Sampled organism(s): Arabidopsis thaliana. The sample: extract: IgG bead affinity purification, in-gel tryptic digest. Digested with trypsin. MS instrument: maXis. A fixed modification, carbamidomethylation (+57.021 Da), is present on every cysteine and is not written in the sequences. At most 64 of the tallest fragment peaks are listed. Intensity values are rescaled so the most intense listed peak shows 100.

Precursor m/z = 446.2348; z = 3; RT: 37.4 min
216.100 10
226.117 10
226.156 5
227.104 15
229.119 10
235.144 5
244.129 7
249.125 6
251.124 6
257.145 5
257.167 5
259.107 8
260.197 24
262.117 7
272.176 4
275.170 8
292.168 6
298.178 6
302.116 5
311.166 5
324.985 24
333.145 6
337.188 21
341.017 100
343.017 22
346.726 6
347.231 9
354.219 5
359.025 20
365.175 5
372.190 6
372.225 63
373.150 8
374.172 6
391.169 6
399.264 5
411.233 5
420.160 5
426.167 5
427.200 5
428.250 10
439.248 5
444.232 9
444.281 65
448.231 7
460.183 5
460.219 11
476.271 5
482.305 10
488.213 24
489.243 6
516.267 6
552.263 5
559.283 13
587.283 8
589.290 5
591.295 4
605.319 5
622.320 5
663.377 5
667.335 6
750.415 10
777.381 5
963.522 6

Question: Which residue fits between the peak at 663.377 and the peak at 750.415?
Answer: The peaks are 87.038 apart, matching serine (S) with residue mass 87.032.

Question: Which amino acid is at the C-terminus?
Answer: K, that is, lysine.

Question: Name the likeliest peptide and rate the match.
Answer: PEFNVSYKPQK - confident, 99%

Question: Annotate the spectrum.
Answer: y(3) (372.225); b(4) (488.213); b(2) (227.104); a(4) (460.219); y(6) (750.415); y(2) (275.170); b(5) (587.283); y(8) (963.522); b(3) (374.172); y(5) (663.377)

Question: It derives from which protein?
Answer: ABC transporter E family member 2 (ABCE2, Q8LPJ4), residues 411 to 421.